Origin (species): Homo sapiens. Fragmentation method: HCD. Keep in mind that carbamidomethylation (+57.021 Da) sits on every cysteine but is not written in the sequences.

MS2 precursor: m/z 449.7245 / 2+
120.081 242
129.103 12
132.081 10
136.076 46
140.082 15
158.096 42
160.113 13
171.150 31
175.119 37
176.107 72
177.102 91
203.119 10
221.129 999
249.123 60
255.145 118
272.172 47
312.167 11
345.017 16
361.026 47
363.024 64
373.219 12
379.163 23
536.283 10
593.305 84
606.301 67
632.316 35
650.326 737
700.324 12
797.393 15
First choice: TFGGYTPR
ID confidence: almost certain, 99%
Close rivals: -
Modified residues: none | Calculated monoisotopic mass: 897.4345 Da | Error: -0.0 ppm | Explained intensity: 83% | Species: Homo sapiens | Precursor neutral mass: 897.434 Da | Residues the ladder does not order: none
Assignments: 175.12: y1; 272.17: y2; 373.22: y3; 536.28: y4; 593.31: y5; 650.33: y6; 797.39: y7; 249.12: b2; 255.15: y2-NH3; 632.32: y6-H2O; 221.13: a2; 379.16: internal GGYT; 120.08: immonium F; 136.08: immonium Y